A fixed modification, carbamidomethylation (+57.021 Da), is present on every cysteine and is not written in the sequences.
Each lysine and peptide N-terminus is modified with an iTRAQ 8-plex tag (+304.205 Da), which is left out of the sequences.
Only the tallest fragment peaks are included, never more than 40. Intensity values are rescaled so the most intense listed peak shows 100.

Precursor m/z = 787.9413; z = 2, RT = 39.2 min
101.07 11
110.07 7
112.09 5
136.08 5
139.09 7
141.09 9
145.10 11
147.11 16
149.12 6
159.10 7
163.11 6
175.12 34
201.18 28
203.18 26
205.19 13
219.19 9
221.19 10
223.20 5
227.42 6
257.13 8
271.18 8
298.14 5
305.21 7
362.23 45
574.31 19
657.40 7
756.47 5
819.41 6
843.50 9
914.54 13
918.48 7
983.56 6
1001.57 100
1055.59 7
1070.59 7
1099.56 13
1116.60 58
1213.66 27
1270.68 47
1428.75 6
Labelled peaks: 101.07 = imm Q; 112.09 = imm R-NH3; 175.12 = y1; 257.13 = internal QQ; 271.18 = y2-NH3; 362.23 = b1; 574.31 = b3; 657.40 = y5; 756.47 = y6; 819.41 = b6; 843.50 = y7; 914.54 = y8; 918.48 = b7; 983.56 = y9-H2O; 1001.57 = y9; 1099.56 = y10-NH3; 1116.60 = y10; 1213.66 = y11
Best candidate: GPN[Deamidated]SASVQQLIR
P(correct): 0.99
Mods: deamidation on N3; Mass error: -3.2 ppm; Backbone bonds with an ion: 8 of 11; Observed mass: 1573.868 Da; Residues the ladder does not order: Q8-I11

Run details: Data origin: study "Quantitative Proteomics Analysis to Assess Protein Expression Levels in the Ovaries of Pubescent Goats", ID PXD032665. Source species: Capra hircus. Sample conditions: strain: Anhui white goat; material: ovary; itraq mix: prepubertal and pubertal ovaries. The enzyme used for digestion was trypsin. Analysis was carried out on Q Exactive HF.